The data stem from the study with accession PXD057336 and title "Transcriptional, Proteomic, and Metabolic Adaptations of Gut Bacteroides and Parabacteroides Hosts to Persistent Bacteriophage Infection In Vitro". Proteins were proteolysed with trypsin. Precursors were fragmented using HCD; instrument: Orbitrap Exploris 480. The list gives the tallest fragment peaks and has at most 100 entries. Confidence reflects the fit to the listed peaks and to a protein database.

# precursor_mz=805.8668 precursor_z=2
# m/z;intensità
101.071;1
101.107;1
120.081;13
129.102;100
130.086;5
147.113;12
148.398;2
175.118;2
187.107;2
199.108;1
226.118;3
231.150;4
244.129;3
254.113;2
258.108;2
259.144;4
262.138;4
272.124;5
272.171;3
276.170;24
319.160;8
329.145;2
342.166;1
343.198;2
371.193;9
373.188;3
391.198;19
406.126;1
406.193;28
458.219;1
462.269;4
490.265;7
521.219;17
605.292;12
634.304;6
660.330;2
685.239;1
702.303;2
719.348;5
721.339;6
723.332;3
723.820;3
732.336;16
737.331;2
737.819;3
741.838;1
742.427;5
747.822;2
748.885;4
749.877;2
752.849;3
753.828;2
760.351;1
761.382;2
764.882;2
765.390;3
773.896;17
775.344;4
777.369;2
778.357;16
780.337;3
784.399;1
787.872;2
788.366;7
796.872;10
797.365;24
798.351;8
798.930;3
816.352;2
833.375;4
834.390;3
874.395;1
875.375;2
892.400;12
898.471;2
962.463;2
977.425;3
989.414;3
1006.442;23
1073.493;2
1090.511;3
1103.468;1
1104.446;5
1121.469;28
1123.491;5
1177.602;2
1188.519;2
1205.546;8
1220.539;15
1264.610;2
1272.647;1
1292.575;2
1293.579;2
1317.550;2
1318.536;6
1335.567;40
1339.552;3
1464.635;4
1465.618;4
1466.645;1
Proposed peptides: {"FKDVDNNGSIDSGDK": "99%"}
Modifications: none
Molecular formula: C66H103N19O28
Calculated mass: 1609.7220 Da
Precursor mass error: -1.8 ppm
Intensity explained: 72%
Order not shown by the fragments: none
Peak assignments: 101.107 (imm(K)) | 120.081 (imm(F)) | 129.102 (y1-H2O) | 130.086 (y1-NH3) | 147.113 (y1) | 244.129 (y2-H2O) | 259.144 (b2-NH3) | 262.138 (y2) | 276.170 (b2) | 319.160 (y3) | 329.145 (internal VDN) | 343.198 (internal KDV) | 373.188 (b3-H2O) | 391.198 (b3) | 406.193 (y4) | 462.269 (a4) | 490.265 (b4) | 521.219 (y5) | 605.292 (b5) | 634.304 (y6) | 702.303 (b6-NH3) | 721.339 (y7) | 723.332 (y14-H2O^2+) | 732.336 (y14^2+) | 760.351 (y8-H2O) | 778.357 (y8) | 816.352 (b7-NH3) | 833.375 (b7) | 874.395 (y9-H2O) | 875.375 (y9-NH3) | 892.400 (y9) | 977.425 (b9) | 989.414 (y10-NH3) | 1006.442 (y10) | 1073.493 (b10-NH3) | 1090.511 (b10) | 1103.468 (y11-H2O) | 1104.446 (y11-NH3) | 1121.469 (y11) | 1188.519 (b11-NH3) | 1205.546 (b11) | 1220.539 (y12) | 1292.575 (b12) | 1293.579 (b12 isotope) | 1317.550 (y13-H2O) | 1318.536 (y13-NH3) | 1335.567 (y13) | 1464.635 (b14)